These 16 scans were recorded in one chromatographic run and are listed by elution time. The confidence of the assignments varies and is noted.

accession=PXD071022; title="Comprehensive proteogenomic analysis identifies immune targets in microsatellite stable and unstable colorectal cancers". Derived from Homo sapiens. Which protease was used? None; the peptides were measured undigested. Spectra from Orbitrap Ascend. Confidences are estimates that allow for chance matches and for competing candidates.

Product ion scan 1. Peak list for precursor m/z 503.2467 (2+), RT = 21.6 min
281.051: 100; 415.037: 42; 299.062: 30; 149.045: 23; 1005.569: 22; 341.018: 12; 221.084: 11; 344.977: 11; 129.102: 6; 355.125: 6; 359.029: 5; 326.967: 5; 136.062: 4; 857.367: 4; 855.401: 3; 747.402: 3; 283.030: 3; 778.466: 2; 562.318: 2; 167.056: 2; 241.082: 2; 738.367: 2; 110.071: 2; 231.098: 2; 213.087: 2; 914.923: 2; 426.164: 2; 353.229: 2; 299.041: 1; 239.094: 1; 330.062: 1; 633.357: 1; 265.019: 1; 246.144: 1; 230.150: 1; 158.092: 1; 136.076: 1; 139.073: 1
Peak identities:
- y2, 246.144
- y5, 562.318
- y6, 633.357
- y7, 747.402
- b2-H2O, 241.082
- b3-H2O, 355.125
- b4-H2O, 426.164
- b8-NH3, 857.367
- a2, 231.098
ID: EENASTKNL
ID confidence: very likely
Runners-up: EENATSQKV (long shot)
More than one sequence is compatible with the scan.
Mass error: +1.4 ppm | Intensity explained: 7% | Neutral mass: 1004.479 Da | Order taken from the database: S5-K7, N8-L9

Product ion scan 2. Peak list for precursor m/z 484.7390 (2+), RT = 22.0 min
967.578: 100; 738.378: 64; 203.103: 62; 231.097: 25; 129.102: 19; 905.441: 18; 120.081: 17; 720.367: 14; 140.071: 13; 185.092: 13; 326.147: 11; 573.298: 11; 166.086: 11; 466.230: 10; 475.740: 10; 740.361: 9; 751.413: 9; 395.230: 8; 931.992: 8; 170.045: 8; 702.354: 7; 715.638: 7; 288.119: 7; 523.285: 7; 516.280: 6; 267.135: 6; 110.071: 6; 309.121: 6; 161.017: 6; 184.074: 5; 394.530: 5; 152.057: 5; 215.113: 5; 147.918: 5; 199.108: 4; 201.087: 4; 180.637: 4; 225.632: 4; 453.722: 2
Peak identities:
- y1, 166.086
- y2, 267.135
- y3, 395.230
- y4, 523.285
- y7, 738.378
- b2, 231.097
- b3, 288.119
- y7-H2O, 720.367
- a2, 203.103
- Imm-F, 120.081
ID: TEGGTQKTF
ID confidence: near certain
Mass error: +2.4 ppm | Intensity explained: 41% | Neutral mass: 967.463 Da | Order taken from the database: T1-E2, G4-T5

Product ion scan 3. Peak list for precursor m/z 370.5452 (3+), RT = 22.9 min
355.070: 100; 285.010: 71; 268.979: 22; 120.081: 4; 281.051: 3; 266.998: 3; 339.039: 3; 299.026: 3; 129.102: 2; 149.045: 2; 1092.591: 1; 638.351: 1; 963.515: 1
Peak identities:
- y5, 638.351
- y8-H2O, 963.515
- Imm-F, 120.081
ID: KETISKKEF
ID confidence: toss-up
Neutral mass: 1108.614 Da

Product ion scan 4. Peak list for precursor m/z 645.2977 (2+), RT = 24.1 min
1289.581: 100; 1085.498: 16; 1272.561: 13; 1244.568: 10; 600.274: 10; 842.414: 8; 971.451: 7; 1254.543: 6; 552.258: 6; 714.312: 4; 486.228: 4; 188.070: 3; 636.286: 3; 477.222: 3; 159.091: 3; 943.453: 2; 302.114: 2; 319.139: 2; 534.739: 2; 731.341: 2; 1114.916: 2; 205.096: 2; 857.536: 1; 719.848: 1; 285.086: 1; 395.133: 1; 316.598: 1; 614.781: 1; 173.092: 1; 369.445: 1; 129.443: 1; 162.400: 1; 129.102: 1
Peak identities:
- y1, 205.096
- y2, 319.139
- b5, 600.274
- b6, 714.312
- b7, 842.414
- b8, 971.451
- b8++, 486.228
- b9, 1085.498
- y2-NH3, 302.114
- b8-H2O++, 477.222
- b9-NH3++, 534.739
- a2, 173.092
- a8, 943.453
- p-H2O++, 636.286
- p, 1289.581
- Imm-W, 159.091
ID: AERQDNKENW
ID confidence: near certain
Mass error: +0.9 ppm | Intensity explained: 76% | Neutral mass: 1288.581 Da | Order taken from the database: A1-D5

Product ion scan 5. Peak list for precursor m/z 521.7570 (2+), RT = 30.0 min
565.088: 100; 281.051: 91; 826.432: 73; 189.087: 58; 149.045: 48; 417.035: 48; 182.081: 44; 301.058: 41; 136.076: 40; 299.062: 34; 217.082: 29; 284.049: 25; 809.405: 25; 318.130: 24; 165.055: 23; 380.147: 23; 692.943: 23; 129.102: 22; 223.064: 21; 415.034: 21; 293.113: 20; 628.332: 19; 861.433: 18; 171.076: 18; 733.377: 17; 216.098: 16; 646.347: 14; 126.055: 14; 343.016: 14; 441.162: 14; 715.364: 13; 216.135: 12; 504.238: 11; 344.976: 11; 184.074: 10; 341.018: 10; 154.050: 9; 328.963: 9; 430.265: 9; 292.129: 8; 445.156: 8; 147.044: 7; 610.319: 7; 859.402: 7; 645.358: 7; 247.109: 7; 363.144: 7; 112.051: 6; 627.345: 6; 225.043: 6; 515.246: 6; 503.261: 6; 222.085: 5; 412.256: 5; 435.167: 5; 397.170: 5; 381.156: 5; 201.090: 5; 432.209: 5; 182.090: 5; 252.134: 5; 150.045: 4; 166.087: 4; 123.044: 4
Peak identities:
- y1, 182.081
- y3, 397.170
- y7, 826.432
- b2, 217.082
- b4, 432.209
- b6, 646.347
- b7, 733.377
- b8, 861.433
- y2-H2O, 292.129
- y2-NH3, 293.113
- y3-NH3, 380.147
- y7-NH3, 809.405
- b5-H2O, 515.246
- b6-H2O, 628.332
- b7-H2O, 715.364
- a2, 189.087
- int SKTI, 430.265
- Imm-Y, 136.076
ID: SESKTISQY
ID confidence: near certain
Mass error: +1.5 ppm | Intensity explained: 35% | Neutral mass: 1041.499 Da | Order taken from the database: S1-E2, S3-K4, T5-I6

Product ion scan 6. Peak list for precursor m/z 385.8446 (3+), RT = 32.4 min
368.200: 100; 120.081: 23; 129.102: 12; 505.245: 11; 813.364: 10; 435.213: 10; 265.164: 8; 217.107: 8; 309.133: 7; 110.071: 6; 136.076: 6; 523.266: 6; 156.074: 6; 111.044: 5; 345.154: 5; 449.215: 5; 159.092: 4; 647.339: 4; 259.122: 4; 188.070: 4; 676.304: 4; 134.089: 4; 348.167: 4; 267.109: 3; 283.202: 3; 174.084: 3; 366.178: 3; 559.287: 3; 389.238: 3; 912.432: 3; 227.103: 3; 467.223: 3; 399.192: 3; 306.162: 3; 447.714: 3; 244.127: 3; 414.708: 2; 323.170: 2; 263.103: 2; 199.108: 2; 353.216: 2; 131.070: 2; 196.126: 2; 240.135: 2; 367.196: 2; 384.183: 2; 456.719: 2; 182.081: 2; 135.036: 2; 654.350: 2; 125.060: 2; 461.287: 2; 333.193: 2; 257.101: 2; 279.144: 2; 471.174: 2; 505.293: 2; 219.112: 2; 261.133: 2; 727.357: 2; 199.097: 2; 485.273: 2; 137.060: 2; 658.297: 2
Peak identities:
- y5, 676.304
- y6, 813.364
- y7, 912.432
- y7++, 456.719
- y5-H2O, 658.297
- Imm-H, 110.071
- Imm-W, 159.092
ID: NEVHEREGW
ID confidence: very likely
Mass error: +1.3 ppm | Intensity explained: 9% | Neutral mass: 1154.512 Da | Order taken from the database: N1-E2, E5-W9

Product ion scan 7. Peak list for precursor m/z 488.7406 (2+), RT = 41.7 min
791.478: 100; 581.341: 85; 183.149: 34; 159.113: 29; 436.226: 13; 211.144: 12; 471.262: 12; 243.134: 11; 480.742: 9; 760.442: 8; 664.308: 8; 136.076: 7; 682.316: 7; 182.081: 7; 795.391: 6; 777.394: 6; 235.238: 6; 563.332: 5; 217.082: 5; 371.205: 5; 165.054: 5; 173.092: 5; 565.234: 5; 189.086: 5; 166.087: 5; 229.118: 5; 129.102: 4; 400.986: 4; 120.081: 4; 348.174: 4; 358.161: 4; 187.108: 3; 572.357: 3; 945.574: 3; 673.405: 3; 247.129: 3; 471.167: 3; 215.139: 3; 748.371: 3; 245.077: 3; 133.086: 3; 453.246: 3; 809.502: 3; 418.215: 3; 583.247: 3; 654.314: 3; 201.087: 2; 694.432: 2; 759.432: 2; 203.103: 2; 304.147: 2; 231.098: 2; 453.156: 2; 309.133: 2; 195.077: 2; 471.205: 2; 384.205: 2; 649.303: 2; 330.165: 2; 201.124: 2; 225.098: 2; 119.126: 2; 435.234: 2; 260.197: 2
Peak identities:
- y1, 182.081
- b2, 201.087
- b6, 583.247
- b7, 682.316
- b6-H2O, 565.234
- b7-H2O, 664.308
- b8-H2O, 777.394
- a2, 173.092
- Imm-Y, 136.076
ID: AEHSGTVLY
ID confidence: very likely
Mass error: +0.5 ppm | Intensity explained: 10% | Neutral mass: 975.467 Da | Order taken from the database: A1-E2, H3-T6

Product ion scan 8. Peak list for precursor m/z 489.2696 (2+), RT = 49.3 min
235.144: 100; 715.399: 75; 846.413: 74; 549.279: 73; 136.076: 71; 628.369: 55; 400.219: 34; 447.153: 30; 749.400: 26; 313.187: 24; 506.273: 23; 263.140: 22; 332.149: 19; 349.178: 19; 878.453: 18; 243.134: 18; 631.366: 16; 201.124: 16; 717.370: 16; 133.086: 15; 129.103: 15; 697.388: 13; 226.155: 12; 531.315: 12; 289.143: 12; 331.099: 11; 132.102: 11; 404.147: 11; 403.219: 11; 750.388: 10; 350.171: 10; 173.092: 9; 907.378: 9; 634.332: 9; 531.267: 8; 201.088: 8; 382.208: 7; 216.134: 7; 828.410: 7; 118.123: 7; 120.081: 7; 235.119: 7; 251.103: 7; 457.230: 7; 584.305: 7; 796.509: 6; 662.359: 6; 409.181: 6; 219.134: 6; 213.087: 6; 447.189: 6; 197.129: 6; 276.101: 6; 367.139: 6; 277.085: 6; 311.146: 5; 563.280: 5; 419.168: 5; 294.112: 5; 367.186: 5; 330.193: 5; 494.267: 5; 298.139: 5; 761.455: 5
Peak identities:
- y1, 132.102
- y2, 219.134
- y4, 403.219
- y5, 531.315
- y6, 628.369
- y7, 715.399
- b2, 263.140
- b3, 350.171
- y2-H2O, 201.124
- y7-H2O, 697.388
- a2, 235.144
- int SPK, 313.187
- int SPKS, 400.219
- Imm-Y, 136.076
ID: VYSPKSPSL
ID confidence: near certain
Mass error: +1.7 ppm | Intensity explained: 42% | Neutral mass: 976.525 Da | Order taken from the database: V1-Y2, S6-P7

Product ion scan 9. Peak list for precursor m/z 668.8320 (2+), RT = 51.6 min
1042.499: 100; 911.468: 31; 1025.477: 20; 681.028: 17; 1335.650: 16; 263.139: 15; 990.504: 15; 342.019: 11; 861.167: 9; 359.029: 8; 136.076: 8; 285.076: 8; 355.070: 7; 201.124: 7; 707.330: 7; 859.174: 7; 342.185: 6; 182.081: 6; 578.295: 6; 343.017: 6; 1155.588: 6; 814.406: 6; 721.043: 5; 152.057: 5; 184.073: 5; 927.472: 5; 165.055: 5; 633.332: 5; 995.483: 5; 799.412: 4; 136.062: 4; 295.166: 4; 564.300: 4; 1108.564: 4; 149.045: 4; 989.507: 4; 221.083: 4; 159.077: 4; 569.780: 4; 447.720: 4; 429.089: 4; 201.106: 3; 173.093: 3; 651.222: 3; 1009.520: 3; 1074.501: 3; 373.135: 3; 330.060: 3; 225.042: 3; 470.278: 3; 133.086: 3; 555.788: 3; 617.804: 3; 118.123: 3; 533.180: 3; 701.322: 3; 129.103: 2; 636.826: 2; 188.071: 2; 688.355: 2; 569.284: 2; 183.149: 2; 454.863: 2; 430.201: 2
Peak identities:
- y1, 182.081
- y2, 295.166
- y8, 995.483
- y9, 1108.564
- b3, 342.185
- b4, 470.278
- b7, 799.412
- b8, 927.472
- b9, 1042.499
- b10, 1155.588
- b10++, 578.295
- b9-NH3, 1025.477
- b10-H2O++, 569.284
- b10-NH3++, 569.780
- a2, 201.106
- Imm-Y, 136.076
ID: MPIKNTNQDIY
ID confidence: near certain
Mass error: +0.1 ppm | Intensity explained: 40% | Neutral mass: 1335.649 Da | Order taken from the database: M1-P2, N5-N7

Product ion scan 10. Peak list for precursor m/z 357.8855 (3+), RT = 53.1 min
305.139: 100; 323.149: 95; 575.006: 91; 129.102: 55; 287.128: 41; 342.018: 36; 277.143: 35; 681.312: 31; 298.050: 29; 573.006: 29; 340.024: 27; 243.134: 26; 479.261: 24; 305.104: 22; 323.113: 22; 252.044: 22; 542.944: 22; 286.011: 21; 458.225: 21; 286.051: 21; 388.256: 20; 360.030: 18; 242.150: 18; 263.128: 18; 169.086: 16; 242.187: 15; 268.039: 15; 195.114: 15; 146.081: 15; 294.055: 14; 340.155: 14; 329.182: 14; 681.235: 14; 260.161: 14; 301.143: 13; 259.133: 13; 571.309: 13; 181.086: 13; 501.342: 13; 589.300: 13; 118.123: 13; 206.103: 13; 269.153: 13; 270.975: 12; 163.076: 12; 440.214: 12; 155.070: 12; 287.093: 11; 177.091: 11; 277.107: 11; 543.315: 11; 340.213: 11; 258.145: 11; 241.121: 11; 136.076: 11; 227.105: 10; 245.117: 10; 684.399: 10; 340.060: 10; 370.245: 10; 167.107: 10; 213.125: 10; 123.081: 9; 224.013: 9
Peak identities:
- y2, 260.161
- y3, 388.256
- y4, 501.342
- b2, 258.145
- b3, 329.182
- b4, 458.225
- b5, 571.309
- b6, 684.399
- y2-H2O, 242.150
- y2-NH3, 243.134
- y3-H2O, 370.245
- b2-NH3, 241.121
- b4-H2O, 440.214
- a5, 543.315
ID: KEAEIIKQL
ID confidence: very likely
Mass error: +1.0 ppm | Intensity explained: 15% | Neutral mass: 1070.635 Da | Order taken from the database: K1-E2, Q8-L9

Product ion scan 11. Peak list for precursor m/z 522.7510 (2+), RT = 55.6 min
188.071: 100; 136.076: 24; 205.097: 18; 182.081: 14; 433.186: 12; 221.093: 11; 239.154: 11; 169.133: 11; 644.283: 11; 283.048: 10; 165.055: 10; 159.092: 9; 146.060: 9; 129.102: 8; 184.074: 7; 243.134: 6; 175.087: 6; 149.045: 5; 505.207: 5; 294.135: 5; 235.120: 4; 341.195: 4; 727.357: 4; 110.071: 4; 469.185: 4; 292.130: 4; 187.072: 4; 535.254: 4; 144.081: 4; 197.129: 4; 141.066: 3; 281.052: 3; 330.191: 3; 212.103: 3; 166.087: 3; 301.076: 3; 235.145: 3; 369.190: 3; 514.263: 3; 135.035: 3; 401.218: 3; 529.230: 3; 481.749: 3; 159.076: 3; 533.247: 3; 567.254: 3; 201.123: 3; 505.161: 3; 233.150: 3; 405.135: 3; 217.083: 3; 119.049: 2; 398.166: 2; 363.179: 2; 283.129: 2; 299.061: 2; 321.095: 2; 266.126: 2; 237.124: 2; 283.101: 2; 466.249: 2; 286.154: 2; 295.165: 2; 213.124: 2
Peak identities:
- y1, 205.097
- y3, 401.218
- b2, 286.154
- b3, 433.186
- b5++, 294.135
- b6, 644.283
- b3-CH4SO, 369.190
- Imm-W, 159.092
ID: REM(ox)PGGPVW
ID confidence: very likely
Mass error: +1.5 ppm | Intensity explained: 15% | Neutral mass: 1043.487 Da | Order taken from the database: R1-E2, P4-G5, P7-V8

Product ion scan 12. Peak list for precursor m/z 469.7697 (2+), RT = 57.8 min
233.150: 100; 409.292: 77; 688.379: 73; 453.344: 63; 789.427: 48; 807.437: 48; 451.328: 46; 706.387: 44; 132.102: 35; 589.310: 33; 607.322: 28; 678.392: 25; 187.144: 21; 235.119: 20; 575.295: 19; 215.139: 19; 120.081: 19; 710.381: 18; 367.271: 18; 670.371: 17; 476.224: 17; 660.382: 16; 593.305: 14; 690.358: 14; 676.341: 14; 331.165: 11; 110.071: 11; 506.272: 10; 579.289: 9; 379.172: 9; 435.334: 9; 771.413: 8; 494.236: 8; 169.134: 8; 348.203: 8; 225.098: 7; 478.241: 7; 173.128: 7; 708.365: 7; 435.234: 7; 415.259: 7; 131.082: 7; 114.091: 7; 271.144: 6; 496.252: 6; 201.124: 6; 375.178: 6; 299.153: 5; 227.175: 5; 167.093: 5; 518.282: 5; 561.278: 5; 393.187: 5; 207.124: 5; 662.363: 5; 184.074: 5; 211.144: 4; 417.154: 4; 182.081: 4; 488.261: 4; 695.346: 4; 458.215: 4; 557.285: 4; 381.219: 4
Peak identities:
- y1, 132.102
- y2, 233.150
- b2, 211.144
- b3, 348.203
- b4, 435.234
- b5, 506.272
- b6, 607.322
- b7, 706.387
- b8, 807.437
- y1-H2O, 114.091
- y2-H2O, 215.139
- y4-H2O, 415.259
- y7-H2O, 710.381
- b5-H2O, 488.261
- b6-H2O, 589.310
- b7-H2O, 688.379
- b8-H2O, 789.427
- a7, 678.392
- int TV-CO, 173.128
- int TV, 201.124
- int PH-CO, 207.124
- int HS, 225.098
- int PH, 235.119
- int PHSA, 393.187
- int PHSAT, 494.236
- int PHSATV, 593.305
- Imm-H, 110.071
ID: LPHSATVTL
ID confidence: near certain
Mass error: +1.7 ppm | Intensity explained: 55% | Neutral mass: 937.525 Da | Order taken from the database: L1-P2

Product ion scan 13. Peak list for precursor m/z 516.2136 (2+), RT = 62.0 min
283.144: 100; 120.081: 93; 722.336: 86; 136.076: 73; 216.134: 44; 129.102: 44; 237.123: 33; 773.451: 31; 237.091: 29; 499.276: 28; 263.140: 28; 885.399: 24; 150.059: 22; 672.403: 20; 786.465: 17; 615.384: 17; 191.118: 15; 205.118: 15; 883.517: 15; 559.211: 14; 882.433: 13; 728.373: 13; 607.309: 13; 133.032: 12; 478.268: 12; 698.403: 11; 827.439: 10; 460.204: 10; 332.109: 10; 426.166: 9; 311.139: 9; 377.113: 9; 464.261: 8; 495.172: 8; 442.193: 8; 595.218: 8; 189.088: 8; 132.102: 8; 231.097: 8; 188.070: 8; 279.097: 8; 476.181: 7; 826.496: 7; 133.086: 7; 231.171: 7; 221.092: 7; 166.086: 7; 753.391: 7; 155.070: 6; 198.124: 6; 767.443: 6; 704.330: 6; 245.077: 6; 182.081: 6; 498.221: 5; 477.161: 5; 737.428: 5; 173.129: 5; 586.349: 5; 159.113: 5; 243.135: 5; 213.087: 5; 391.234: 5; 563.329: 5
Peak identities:
- y1, 150.059
- y2, 237.091
- b5, 595.218
- a2, 191.118
- Imm-F, 120.081
ID: AFDNM(ox)VTSM
ID confidence: very likely
Mass error: +2.6 ppm | Intensity explained: 15% | Neutral mass: 1030.413 Da | Order taken from the database: A1-M5, V6-T7
Another precursor seems to contribute: FYDESKPF (2+, m/z 516.74): y1 166.086, y2 263.140, b2 311.139, y3 391.234, b3 426.166, y4 478.268, y5 607.309, y6 722.336, y7 885.399

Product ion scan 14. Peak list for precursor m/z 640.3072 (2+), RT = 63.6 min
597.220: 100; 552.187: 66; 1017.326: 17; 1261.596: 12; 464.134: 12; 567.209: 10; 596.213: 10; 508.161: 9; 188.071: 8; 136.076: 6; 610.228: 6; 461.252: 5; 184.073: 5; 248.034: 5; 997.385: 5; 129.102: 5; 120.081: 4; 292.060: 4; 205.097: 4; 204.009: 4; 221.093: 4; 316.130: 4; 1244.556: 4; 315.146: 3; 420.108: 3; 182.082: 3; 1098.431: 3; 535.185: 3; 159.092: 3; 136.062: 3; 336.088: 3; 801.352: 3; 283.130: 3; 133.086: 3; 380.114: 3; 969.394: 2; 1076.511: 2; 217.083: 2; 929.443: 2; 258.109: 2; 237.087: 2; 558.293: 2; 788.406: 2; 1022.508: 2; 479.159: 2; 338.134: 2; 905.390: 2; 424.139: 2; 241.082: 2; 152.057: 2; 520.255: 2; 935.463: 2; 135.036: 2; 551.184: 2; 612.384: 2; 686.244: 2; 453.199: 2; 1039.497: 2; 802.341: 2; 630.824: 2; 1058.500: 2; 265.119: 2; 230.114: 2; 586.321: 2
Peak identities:
- y1, 205.097
- y3, 461.252
- y6, 788.406
- y8, 1022.508
- b2, 258.109
- y2-H2O, 315.146
- y2-NH3, 316.130
- b2-NH3, 241.082
- b7-H2O, 801.352
- b7-NH3, 802.341
- b8-H2O, 929.443
- b9-NH3, 1058.500
- a2, 230.114
- Imm-F, 120.081
- Imm-W, 159.092
ID: QESFNNVKQW
ID confidence: very likely
Mass error: +0.4 ppm | Intensity explained: 10% | Neutral mass: 1278.600 Da | Order taken from the database: Q1-E2, S3-F4, N5-V7, K8-Q9

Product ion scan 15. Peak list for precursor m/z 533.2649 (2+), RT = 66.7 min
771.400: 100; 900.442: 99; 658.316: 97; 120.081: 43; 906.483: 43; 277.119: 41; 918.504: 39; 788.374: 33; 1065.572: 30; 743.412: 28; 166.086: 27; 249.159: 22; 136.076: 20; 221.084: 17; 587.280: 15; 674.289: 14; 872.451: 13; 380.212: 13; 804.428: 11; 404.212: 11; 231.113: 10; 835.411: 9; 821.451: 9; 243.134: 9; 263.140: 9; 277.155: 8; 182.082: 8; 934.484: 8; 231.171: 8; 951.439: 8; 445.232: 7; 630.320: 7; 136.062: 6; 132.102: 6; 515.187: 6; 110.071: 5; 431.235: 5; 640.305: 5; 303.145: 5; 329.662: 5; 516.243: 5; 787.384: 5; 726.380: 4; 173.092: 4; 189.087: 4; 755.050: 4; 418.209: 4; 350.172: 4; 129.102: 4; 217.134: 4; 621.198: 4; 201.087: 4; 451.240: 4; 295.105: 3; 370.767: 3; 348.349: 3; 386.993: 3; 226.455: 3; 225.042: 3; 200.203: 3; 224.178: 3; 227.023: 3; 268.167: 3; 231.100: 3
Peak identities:
- y1, 166.086
- b4, 516.243
- b5, 587.280
- b6, 658.316
- b6++, 329.662
- b7, 771.400
- b8, 900.442
- y2-H2O, 277.119
- b6-H2O, 640.305
- a6, 630.320
- a8, 872.451
- int EA-CO, 173.092
- int EA, 201.087
- int ET, 231.100
- int LE, 243.134
- Imm-F, 120.081
ID: RETEAALEF
ID confidence: near certain
Mass error: +1.3 ppm | Intensity explained: 51% | Neutral mass: 1064.515 Da | Order taken from the database: R1-E4

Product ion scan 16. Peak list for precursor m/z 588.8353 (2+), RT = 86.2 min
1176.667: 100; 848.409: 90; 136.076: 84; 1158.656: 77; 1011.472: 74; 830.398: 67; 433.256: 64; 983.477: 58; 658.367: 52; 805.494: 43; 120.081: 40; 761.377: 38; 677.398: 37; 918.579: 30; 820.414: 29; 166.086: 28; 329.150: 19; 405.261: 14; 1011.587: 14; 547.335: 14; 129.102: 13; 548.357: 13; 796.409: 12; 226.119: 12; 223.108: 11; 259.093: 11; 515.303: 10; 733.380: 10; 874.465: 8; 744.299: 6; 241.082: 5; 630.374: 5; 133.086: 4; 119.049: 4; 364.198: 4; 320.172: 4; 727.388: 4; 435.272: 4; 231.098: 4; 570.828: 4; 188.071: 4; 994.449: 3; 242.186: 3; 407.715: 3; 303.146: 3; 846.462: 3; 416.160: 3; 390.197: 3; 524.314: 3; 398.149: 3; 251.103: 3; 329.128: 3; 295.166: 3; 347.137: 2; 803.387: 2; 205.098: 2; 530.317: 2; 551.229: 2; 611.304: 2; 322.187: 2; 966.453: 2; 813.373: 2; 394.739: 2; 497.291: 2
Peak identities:
- y1, 166.086
- y2, 322.187
- y3, 435.272
- y4, 548.357
- y5, 677.398
- y6, 805.494
- y7, 918.579
- y8++, 524.314
- b2, 259.093
- b8, 1011.587
- y6-NH3++, 394.739
- b2-H2O, 241.082
- b5-H2O, 611.304
- b8-H2O++, 497.291
- a2, 231.098
- p, 1176.667
- Imm-F, 120.081
ID: EEIKEILRF
ID confidence: near certain
Mass error: +0.9 ppm | Intensity explained: 29% | Neutral mass: 1175.656 Da | Order taken from the database: none
Another precursor seems to contribute: RYLPQCSYF (2+, m/z 588.78): b2 320.172, y2 329.150, b3 433.256, b5 658.367, y6 744.299, b6 761.377, b7 848.409, b8 1011.472